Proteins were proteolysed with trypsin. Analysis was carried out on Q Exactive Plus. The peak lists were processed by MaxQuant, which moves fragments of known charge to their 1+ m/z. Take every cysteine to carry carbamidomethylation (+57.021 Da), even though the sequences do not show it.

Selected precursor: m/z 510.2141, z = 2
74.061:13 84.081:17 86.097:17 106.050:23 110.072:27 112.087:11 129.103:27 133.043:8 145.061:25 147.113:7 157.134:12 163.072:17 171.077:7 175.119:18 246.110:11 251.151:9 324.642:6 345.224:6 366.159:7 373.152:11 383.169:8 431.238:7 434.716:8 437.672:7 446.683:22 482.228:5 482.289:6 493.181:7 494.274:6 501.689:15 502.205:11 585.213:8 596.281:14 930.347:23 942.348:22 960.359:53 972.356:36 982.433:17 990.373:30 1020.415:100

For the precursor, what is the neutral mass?
1018.414 Da [(m/z − 1.00728) × 2].

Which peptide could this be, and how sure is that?
STHGVNCTGS
Match confidence: very strong

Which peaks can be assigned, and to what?
74.061 is Imm-T | 106.050 is y1 | 110.072 is Imm-H | 133.043 is Imm-C(cam) | 145.061 is y2-H2O | 163.072 is y2 | 171.077 is b2-H2O | 246.110 is y3-H2O | 383.169 is b4 | 596.281 is b6

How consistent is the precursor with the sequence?
By calculation the m/z is 510.2142, which means an error of -0.2 ppm.

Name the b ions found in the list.
b4 and b6.